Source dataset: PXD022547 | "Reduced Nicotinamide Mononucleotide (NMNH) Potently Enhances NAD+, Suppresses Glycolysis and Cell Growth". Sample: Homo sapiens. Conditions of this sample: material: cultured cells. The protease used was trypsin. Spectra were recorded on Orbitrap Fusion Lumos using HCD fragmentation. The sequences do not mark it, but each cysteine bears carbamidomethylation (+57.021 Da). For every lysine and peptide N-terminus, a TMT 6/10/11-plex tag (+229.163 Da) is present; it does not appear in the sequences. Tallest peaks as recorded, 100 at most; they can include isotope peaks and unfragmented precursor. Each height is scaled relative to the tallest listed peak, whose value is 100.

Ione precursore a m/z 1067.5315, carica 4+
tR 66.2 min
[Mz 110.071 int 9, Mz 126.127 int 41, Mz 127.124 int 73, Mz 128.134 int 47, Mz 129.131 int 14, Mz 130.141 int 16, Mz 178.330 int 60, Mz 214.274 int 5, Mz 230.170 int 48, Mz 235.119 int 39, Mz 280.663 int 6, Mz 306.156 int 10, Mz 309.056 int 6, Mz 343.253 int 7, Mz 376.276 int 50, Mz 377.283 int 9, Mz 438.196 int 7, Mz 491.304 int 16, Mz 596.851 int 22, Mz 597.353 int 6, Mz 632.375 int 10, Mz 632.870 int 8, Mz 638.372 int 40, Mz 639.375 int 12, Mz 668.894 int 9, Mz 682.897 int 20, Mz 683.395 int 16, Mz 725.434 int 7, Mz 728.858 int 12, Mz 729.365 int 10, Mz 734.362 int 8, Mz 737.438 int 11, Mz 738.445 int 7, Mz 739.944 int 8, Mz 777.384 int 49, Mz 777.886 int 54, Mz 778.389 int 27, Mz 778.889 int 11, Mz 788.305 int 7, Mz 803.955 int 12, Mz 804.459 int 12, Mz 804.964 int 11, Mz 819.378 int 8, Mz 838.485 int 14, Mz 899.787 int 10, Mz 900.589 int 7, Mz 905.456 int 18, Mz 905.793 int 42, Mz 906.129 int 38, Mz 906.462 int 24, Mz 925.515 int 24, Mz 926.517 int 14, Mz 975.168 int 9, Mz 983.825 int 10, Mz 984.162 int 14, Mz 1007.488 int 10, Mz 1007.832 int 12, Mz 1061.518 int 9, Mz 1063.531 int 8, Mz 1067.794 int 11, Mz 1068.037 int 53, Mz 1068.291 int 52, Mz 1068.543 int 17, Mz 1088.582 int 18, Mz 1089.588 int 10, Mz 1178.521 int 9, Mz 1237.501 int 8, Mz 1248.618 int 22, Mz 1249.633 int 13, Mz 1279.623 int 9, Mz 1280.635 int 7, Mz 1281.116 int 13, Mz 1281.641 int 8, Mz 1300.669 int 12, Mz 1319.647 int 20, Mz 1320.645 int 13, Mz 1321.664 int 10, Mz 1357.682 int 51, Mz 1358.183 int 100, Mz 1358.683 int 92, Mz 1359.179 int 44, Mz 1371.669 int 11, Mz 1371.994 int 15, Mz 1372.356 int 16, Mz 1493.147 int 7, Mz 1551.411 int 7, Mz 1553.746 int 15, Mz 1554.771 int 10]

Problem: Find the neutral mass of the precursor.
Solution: It comes to 4266.097 Da, via (m/z − 1.00728) × 4.

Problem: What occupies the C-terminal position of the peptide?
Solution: Residue: lysine (K).

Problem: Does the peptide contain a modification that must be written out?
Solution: None.

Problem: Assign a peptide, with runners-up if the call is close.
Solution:
  LAKEYEATLEECCAKDDPHACYSTVFDK (confidence 0.99)

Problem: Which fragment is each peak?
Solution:
m/z 376.276: y1
m/z 491.304: y2
m/z 638.372: y3
m/z 737.438: y4
m/z 838.485: y5
m/z 925.515: y6
m/z 1088.582: y7
m/z 1248.618: y8
m/z 1319.647: y9
m/z 728.858: y10 2+
m/z 1553.746: y11
m/z 777.384: y11 2+
m/z 343.253: b1
m/z 900.589: b4
m/z 596.851: b6 2+
m/z 632.375: b7 2+
m/z 682.897: b8 2+
m/z 803.955: b10 2+
m/z 1357.682: b17 2+
m/z 905.456: b17 3+
m/z 235.119: int(PH)
m/z 306.156: int(PHA)
m/z 110.071: immonium H
m/z 230.170: intact tag
m/z 126.127: tag reporter
m/z 127.124: tag reporter
m/z 128.134: tag reporter
m/z 129.131: tag reporter
m/z 130.141: tag reporter
m/z 377.283: y1 isotope
m/z 597.353: b6 2+ isotope
m/z 639.375: y3 isotope
m/z 683.395: b8 2+ isotope
m/z 729.365: y10 2+ isotope
m/z 738.445: y4 isotope
m/z 777.886: y11 2+ isotope
m/z 778.389: y11 2+ 2nd isotope
m/z 778.889: y11 2+ 3rd isotope
m/z 804.459: b10 2+ isotope
m/z 804.964: b10 2+ 2nd isotope
m/z 905.793: b17 3+ isotope
m/z 906.129: b17 3+ 2nd isotope
m/z 906.462: b17 3+ 3rd isotope
m/z 926.517: y6 isotope
m/z 1089.588: y7 isotope
m/z 1320.645: y9 isotope
m/z 1358.183: b17 2+ isotope
m/z 1358.683: b17 2+ 2nd isotope
m/z 1359.179: b17 2+ 3rd isotope

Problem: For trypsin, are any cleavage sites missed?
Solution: 2, after K3 and K15.